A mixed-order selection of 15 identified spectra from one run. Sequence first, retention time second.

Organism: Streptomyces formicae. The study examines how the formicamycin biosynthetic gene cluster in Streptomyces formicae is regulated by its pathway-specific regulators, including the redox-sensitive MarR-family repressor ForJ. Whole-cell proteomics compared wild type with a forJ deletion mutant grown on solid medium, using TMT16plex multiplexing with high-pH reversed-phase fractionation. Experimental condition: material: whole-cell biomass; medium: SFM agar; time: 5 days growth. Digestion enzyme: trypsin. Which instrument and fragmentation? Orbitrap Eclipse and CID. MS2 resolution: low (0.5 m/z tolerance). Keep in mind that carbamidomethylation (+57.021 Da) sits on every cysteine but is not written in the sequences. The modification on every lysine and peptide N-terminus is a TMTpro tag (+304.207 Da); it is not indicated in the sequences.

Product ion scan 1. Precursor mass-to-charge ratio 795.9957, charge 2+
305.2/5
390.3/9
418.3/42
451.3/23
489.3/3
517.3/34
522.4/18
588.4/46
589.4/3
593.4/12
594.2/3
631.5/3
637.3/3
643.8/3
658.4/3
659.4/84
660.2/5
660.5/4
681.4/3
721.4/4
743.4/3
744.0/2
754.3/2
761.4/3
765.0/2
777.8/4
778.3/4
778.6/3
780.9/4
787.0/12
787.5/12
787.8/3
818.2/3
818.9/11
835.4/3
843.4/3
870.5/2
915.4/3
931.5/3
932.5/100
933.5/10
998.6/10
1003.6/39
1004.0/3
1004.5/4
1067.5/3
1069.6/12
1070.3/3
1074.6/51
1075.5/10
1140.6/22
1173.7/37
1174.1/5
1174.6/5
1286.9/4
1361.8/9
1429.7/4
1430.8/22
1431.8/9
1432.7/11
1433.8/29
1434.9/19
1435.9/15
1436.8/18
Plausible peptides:
1. LVAAPNQAAK [0.99]
Identified fragments: a1 = 390.3, b1 = 418.3, y1 = 451.3, a2 = 489.3, b2 = 517.3, y2 = 522.4, b3 = 588.4, b3 isotope = 589.4, y3 = 593.4, a4 = 631.5, b4 = 659.4, y4 = 721.4, p-H2O 2+ = 787.0, y5 = 835.4, b6 = 870.5, y6-NH3 = 915.4, y6 = 932.5, y6 isotope = 933.5, b7 = 998.6, y7 = 1003.6, b8 = 1069.6, y8 = 1074.6, y8 isotope = 1075.5, b9 = 1140.6, y9 = 1173.7
RT (min): 58.6

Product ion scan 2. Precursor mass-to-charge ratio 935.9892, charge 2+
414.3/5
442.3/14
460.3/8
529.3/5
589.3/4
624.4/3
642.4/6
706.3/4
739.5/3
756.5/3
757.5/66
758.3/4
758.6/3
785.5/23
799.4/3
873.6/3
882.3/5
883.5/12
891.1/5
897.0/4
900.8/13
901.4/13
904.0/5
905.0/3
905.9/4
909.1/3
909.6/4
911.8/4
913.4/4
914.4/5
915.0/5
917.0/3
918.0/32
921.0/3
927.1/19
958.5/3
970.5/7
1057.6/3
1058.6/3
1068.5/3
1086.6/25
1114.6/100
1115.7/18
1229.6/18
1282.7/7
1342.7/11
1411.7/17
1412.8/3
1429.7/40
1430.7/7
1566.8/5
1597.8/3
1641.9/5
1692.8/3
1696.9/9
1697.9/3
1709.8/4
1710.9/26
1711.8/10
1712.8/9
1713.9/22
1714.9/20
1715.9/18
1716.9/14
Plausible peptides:
1. HSLDGSGQPVEWVR [0.99]
Identified fragments: a1 = 414.3, b1 = 442.3, y3 = 460.3, b2 = 529.3, y4 = 589.3, b3-H2O = 624.4, b3 = 642.4, b4-H2O = 739.5, b4 = 757.5, b4 isotope = 758.3, y6 = 785.5, a6 = 873.6, b6-H2O = 883.5, b6 = 901.4, y7 = 913.4, p-H2O 2+ = 927.1, b7 = 958.5, y8 = 970.5, y9 = 1057.6, b8-H2O = 1068.5, b8 = 1086.6, y10 = 1114.6, y10 isotope = 1115.7, y11 = 1229.6, b10 = 1282.7, y12 = 1342.7, b11 = 1411.7, b11 isotope = 1412.8, y13 = 1429.7, y13 isotope = 1430.7, b12 = 1597.8, b13 = 1696.9, b13 isotope = 1697.9
RT (min): 60.4

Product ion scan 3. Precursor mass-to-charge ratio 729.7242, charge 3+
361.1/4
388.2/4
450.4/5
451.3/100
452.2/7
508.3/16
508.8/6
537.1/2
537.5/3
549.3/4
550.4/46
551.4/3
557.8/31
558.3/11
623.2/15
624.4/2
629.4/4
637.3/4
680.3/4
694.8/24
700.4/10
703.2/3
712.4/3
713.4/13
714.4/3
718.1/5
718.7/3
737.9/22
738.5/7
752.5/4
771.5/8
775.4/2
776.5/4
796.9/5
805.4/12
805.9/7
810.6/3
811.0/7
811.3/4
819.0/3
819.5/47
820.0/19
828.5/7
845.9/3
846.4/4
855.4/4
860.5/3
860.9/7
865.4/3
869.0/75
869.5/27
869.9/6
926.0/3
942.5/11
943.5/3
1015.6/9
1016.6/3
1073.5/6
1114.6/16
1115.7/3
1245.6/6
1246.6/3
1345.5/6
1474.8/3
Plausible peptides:
1. GGPLAADEVMNDYVK [0.99]
Identified fragments: y1 = 451.3, y1 isotope = 452.2, b8 2+ = 508.3, y2 = 550.4, y2 isotope = 551.4, b9 2+ = 557.8, b10 2+ = 623.2, b4 = 629.4, b5 = 700.4, y3 = 713.4, y3 isotope = 714.4, b12 2+ = 737.9, b6 = 771.5, b13 2+ = 819.5, y4 = 828.5, b14 2+ = 869.0, y5 = 942.5, y5 isotope = 943.5, b8 = 1015.6, b8 isotope = 1016.6, y6 = 1073.5, b9 = 1114.6, b9 isotope = 1115.7, b10 = 1245.6, b10 isotope = 1246.6, b12 = 1474.8
RT (min): 79.5

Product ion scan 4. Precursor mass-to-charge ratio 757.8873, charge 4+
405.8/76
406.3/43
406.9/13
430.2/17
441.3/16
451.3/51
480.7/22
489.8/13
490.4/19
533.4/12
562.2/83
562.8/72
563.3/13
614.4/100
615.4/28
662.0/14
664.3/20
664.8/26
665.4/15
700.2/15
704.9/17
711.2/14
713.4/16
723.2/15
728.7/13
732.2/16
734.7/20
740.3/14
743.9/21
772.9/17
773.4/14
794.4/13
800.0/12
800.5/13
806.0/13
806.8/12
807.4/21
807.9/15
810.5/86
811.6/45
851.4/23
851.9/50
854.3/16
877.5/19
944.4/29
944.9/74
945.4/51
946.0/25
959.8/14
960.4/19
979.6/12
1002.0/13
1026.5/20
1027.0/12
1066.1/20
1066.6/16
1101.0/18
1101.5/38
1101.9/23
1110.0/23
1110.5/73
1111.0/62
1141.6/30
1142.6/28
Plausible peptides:
1. DISGSLTYWDTSDATTEAPVYK [0.99]
Identified fragments: y4 2+ = 405.8, y1 = 451.3, b2 = 533.4, y2 = 614.4, y2 isotope = 615.4, y3 = 713.4, y4 = 810.5, y4 isotope = 811.6, y13 2+ = 851.4, b6 = 877.5, y14 2+ = 944.9, b18 2+ = 1110.5, b8 = 1141.6
RT (min): 84.9

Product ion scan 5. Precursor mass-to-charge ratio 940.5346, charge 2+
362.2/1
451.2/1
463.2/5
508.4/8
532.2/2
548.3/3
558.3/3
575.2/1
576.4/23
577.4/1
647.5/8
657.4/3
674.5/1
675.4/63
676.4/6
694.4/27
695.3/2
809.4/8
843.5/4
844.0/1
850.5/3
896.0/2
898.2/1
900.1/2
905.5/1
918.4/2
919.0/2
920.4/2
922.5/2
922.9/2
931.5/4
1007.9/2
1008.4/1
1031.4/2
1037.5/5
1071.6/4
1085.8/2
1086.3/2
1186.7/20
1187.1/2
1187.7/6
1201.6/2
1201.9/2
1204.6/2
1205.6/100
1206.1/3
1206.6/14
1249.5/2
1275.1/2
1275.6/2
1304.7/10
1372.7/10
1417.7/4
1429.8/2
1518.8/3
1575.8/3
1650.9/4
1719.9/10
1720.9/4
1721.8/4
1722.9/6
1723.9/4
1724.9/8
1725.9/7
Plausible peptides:
1. GTLVPAVEDGEGK [0.99]
Identified fragments: b1 = 362.2, b2 = 463.2, y2 = 508.4, a3 = 548.3, b3-H2O = 558.3, b3 = 576.4, b3 isotope = 577.4, a4 = 647.5, b4-H2O = 657.4, b4 = 675.4, y4 = 694.4, y4 isotope = 695.3, y5 = 809.4, b6 = 843.5, y6-H2O = 920.4, p-H2O 2+ = 931.5, y7 = 1037.5, b8 = 1071.6, b9 = 1186.7, y9 = 1205.6, y10 = 1304.7, b11 = 1372.7, y11 = 1417.7, b12 = 1429.8, y12 = 1518.8
RT (min): 66.5

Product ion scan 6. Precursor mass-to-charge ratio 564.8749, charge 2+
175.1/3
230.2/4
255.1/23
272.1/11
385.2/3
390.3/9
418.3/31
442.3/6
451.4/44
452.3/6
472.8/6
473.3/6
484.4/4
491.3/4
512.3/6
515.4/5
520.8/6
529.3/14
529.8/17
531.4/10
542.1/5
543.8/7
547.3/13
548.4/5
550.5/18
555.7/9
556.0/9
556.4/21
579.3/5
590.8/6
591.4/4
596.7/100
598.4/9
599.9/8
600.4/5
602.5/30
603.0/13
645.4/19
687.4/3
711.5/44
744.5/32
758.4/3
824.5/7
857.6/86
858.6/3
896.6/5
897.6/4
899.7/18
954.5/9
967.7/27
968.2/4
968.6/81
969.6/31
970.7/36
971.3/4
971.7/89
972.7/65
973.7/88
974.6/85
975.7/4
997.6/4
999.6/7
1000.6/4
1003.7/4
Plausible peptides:
1. ILNVLPR [0.99]
Identified fragments: y1 = 175.1, y2-NH3 = 255.1, y2 = 272.1, y3 = 385.2, a1 = 390.3, b1 = 418.3, y4 = 484.4, b2 = 531.4, p-H2O 2+ = 555.7, y5 = 598.4, b3 = 645.4, y6 = 711.5, b4 = 744.5, b5 = 857.6, b5 isotope = 858.6, b6 = 954.5
RT (min): 84.0

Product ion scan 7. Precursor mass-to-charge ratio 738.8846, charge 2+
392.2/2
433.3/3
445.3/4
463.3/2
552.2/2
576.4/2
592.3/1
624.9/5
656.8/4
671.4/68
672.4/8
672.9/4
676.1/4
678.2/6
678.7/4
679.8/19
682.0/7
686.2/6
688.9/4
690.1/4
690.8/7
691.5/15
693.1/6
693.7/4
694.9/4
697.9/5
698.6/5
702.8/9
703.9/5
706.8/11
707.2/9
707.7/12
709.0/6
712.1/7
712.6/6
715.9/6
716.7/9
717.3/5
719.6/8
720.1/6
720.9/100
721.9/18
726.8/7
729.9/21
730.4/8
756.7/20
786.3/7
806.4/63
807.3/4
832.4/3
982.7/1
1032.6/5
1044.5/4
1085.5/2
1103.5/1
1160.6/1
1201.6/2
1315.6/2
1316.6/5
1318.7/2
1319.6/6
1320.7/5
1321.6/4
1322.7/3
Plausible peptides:
1. SALDDPEAAQR [0.99]
Identified fragments: b1 = 392.2, b2 = 463.3, b3 = 576.4, y6 = 671.4, y6 isotope = 672.4, b4 = 691.5, p-H2O 2+ = 729.9, y7 = 786.3, b5 = 806.4, b5 isotope = 807.3, b7 = 1032.6, b8 = 1103.5
RT (min): 46.6

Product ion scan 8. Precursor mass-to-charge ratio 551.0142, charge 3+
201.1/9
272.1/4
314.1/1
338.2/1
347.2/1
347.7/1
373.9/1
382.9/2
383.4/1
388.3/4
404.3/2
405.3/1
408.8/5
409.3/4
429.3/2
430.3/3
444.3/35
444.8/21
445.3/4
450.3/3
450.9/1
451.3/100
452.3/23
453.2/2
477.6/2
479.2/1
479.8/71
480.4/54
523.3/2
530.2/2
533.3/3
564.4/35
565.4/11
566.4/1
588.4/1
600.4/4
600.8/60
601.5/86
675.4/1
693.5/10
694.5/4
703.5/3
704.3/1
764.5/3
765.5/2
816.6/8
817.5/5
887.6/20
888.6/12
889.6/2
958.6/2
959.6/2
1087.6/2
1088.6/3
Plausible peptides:
1. GLLDLAAELK [0.99]
Identified fragments: y4 2+ = 382.9, b5 2+ = 408.8, b6 2+ = 444.3, y1 = 451.3, y1 isotope = 452.3, b7 2+ = 479.8, y2 = 564.4, y2 isotope = 565.4, b9 2+ = 600.8, y3 = 693.5, y3 isotope = 694.5, b4 = 703.5, b4 isotope = 704.3, y4 = 764.5, y4 isotope = 765.5, b5 = 816.6, b6 = 887.6, b6 isotope = 888.6, b7 = 958.6, b7 isotope = 959.6, b8 = 1087.6
RT (min): 100.3

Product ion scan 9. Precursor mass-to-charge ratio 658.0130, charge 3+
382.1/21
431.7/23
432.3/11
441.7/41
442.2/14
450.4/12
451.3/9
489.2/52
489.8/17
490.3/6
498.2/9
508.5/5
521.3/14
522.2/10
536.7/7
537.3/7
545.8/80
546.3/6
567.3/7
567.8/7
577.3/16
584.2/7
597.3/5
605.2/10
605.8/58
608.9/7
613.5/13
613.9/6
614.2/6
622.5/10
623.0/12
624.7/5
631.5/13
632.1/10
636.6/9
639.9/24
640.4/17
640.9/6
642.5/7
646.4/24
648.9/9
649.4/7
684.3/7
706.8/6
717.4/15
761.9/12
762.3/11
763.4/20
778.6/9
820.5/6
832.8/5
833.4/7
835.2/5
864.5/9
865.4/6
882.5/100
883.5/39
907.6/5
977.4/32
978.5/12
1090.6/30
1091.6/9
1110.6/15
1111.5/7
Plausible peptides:
1. GSQWVDLPTYAFQR [0.99]
Identified fragments: y7 2+ = 441.7, y3 = 450.4, b6 2+ or y8-H2O 2+ = 489.2, y8 2+ = 498.2, y4 = 521.3, b7 2+ = 545.8, b3 = 577.3, y10 2+ = 605.8, y5 = 684.3, b10-H2O 2+ = 717.4, b11 2+ = 761.9, b4 = 763.4, y7-H2O = 864.5, y7 = 882.5, y7 isotope = 883.5, b6 = 977.4, b6 isotope = 978.5, b7 = 1090.6, b7 isotope = 1091.6, y9 = 1110.6, y9 isotope = 1111.5
RT (min): 86.6

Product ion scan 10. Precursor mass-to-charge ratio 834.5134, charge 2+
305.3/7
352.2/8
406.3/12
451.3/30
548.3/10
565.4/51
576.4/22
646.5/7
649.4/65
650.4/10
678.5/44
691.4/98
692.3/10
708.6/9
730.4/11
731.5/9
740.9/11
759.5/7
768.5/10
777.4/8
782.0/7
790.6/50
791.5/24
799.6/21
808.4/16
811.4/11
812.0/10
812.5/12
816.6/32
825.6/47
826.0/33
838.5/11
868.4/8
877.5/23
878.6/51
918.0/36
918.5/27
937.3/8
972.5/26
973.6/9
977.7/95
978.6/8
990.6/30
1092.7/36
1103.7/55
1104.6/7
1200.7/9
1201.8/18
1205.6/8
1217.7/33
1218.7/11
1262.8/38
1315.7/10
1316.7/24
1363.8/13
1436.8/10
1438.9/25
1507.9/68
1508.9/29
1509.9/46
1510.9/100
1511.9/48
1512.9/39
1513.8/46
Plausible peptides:
1. TGLDVSLLNK [0.99]
Identified fragments: b1 = 406.3, y1 = 451.3, a3 or y2-NH3 = 548.3, y2 = 565.4, b3 = 576.4, y3 = 678.5, b4 = 691.4, b4 isotope = 692.3, b5 = 790.6, p-H2O 2+ = 825.6, b6 = 877.5, y5 = 878.6, b7-H2O = 972.5, b7-H2O isotope = 973.6, y6 = 977.7, y6 isotope = 978.6, b7 = 990.6, y7 = 1092.7, b8 = 1103.7, b8 isotope = 1104.6, b9-NH3 = 1200.7, y8 = 1205.6, b9 = 1217.7, b9 isotope = 1218.7, y9 = 1262.8
RT (min): 80.3

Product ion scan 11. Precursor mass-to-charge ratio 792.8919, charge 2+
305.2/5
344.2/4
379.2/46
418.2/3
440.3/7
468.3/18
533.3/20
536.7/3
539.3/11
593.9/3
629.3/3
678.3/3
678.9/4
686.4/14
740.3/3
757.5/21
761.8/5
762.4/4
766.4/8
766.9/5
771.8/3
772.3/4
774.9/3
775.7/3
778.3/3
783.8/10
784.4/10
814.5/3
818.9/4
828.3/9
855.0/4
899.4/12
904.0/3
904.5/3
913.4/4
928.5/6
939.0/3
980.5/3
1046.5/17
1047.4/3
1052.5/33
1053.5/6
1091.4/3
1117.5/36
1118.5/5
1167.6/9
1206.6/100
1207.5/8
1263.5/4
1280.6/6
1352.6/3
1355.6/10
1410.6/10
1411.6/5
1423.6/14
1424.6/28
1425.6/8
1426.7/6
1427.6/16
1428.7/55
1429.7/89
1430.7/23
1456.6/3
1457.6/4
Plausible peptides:
1. YAFAGNYDGFR [0.99]
Identified fragments: y2-NH3 = 305.2, y3 = 379.2, a1 = 440.3, b1 = 468.3, b2 = 539.3, b3 = 686.4, b4-NH3 = 740.3, b4 = 757.5, p-H2O 2+ = 783.8, b5 = 814.5, y7 = 828.3, y8 = 899.4, b6 = 928.5, y9 = 1046.5, y9 isotope = 1047.4, b7 = 1091.4, y10 = 1117.5, y10 isotope = 1118.5, b8 = 1206.6, b8 isotope = 1207.5, b9 = 1263.5, b10 = 1410.6, b10 isotope = 1411.6
RT (min): 72.0

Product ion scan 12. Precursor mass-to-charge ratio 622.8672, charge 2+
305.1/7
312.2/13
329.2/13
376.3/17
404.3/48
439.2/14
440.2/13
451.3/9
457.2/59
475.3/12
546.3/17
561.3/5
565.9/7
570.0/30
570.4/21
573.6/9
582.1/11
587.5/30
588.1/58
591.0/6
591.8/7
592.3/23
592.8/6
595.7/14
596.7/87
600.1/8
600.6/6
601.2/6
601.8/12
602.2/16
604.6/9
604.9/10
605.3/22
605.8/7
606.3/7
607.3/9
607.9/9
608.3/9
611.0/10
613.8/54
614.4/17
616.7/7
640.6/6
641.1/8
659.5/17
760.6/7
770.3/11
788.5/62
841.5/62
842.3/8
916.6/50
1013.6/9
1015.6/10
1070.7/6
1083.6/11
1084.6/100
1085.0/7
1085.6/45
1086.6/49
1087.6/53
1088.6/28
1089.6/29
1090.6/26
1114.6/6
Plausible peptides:
1. VAALEQPGR [0.99]
Identified fragments: y3-NH3 = 312.2, y3 = 329.2, a1 = 376.3, b1 = 404.3, y4-H2O = 439.2, y4 = 457.2, b2 = 475.3, b3 = 546.3, p-H2O 2+ = 613.8, b4 = 659.5, a5 = 760.6, b5 = 788.5, y8 = 841.5, y8 isotope = 842.3, b6 = 916.6, b7 = 1013.6, b8 = 1070.7
RT (min): 55.3

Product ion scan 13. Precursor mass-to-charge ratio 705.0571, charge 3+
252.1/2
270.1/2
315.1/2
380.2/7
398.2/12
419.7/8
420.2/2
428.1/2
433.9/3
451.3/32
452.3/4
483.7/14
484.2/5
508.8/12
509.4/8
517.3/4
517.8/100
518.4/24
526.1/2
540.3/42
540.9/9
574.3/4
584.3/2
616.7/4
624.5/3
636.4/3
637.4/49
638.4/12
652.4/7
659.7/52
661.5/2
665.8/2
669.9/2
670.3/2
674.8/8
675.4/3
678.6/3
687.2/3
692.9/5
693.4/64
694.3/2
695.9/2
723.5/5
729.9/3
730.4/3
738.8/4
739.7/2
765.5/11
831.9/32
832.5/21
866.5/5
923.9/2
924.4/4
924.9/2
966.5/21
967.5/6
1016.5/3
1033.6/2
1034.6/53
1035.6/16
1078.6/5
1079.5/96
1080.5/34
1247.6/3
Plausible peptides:
1. AFEADQIPATQWK [0.99]
Identified fragments: y4 2+ = 433.9, y1 = 451.3, y1 isotope = 452.3, b6 2+ = 483.7, y6-H2O 2+ = 508.8, y6 2+ = 517.8, b7 2+ = 540.3, y7 2+ = 574.3, y2 = 637.4, b3 = 652.4, b10-H2O 2+ = 665.8, b10 2+ = 674.8, y9 2+ = 695.9, b4 = 723.5, b11-H2O 2+ = 729.9, b11 2+ = 738.8, y3 = 765.5, b12 2+ = 831.9, y4 = 866.5, b6 = 966.5, b6 isotope = 967.5, y6-H2O = 1016.5, y6 = 1034.6, y6 isotope = 1035.6, b7 = 1079.5, b7 isotope = 1080.5, b9 = 1247.6
RT (min): 78.8

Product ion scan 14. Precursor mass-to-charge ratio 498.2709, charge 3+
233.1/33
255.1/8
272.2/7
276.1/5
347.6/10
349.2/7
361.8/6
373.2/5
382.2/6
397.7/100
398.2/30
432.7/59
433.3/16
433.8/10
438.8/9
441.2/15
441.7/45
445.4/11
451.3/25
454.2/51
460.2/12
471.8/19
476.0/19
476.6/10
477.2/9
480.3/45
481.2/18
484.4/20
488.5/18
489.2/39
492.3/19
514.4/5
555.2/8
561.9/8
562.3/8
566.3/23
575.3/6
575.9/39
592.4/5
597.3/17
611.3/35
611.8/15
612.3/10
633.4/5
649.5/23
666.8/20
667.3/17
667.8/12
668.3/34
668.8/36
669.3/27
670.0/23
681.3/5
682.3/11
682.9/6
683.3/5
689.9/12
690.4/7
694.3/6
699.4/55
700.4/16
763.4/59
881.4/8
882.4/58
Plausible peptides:
1. RAFDSGPWPR [0.99]
Identified fragments: y2-NH3 = 255.1, y2 = 272.2, b4 2+ = 397.7, a1 = 433.3, b5 2+ = 441.7, p-H2O 3+ = 492.3, b2-H2O = 514.4, y4 = 555.2, b8 2+ = 611.3, y6-H2O = 681.3, y6 = 699.4, y6 isotope = 700.4, b5 = 881.4
RT (min): 59.7

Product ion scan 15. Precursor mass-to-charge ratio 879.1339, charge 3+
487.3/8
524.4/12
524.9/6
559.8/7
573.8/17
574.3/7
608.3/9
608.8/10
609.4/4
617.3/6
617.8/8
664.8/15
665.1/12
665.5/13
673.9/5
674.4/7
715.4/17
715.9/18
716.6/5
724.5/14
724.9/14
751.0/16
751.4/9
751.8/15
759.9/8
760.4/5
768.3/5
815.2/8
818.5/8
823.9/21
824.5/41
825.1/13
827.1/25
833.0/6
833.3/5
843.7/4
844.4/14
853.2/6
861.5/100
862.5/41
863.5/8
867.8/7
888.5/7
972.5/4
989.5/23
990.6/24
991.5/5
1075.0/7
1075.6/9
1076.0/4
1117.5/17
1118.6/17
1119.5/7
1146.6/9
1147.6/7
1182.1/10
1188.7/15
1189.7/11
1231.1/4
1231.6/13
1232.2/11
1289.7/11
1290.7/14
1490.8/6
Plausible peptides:
1. FHTQTAGVSLTAQQPYNNVVR [0.99]
Identified fragments: y4 = 487.3, b7 2+ = 524.4, b8 2+ = 573.8, b9 2+ = 617.3, b10-H2O 2+ = 665.1, b10 2+ = 673.9, b11-H2O 2+ = 715.4, b11 2+ = 724.5, b12-H2O 2+ = 751.0, b12 2+ = 759.9, b4 = 818.5, y7-NH3 = 844.4, y7 = 861.5, y7 isotope = 862.5, y8 = 989.5, b6 = 990.6, b6 isotope = 991.5, y9 = 1117.5, b8 = 1146.6, b8 isotope = 1147.6, b19 2+ = 1182.1, y10 = 1188.7, y10 isotope = 1189.7, b20 2+ = 1231.1, y11 = 1289.7
RT (min): 64.8